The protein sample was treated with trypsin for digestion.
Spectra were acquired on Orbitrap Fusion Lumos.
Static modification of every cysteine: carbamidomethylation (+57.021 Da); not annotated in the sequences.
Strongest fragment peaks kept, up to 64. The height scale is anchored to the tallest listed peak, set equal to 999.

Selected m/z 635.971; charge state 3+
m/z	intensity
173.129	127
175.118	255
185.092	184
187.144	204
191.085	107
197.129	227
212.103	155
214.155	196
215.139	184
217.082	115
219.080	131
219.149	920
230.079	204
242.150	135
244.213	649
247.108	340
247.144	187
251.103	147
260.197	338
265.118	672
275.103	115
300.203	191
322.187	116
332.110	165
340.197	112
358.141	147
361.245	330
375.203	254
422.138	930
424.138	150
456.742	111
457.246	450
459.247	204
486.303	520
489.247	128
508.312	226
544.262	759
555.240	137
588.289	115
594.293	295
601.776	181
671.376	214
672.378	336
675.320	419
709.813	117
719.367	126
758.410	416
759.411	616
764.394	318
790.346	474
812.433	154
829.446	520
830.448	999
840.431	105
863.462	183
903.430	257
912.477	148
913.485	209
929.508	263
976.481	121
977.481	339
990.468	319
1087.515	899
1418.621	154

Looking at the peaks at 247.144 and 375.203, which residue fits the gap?
The gap amounts to 128.059; the matching residue is glutamine (Q) at residue mass 128.059.

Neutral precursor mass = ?
Take the m/z, subtract 1.00728, multiply what remains by 3, and you get 1904.891 Da.

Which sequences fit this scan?
FVQLTDDPSLDSEHFR
Estimated probability: 99%
Not ruled out: none

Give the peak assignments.
a2 = 219.149, y9 = 1087.515, y9^2 = 544.262, y6 = 790.346, y5 = 675.320, y8 = 990.468, y7 = 903.430, y1 = 175.118, b3 = 375.203, y3 = 459.247, b2 = 247.144, y10^2 = 601.776, int(TDD) = 332.110, y12 = 1418.621, y12^2 = 709.813, y2 = 322.187, y4 = 588.289
Looks chimeric with: EYM[Oxidation]ASYFTLK, 2+, precursor 634.80. Ions: y2 = 260.197, y3 = 361.245, y4 = 508.312, y5 = 671.376, y6 = 758.410, y7 = 829.446, y8 = 976.481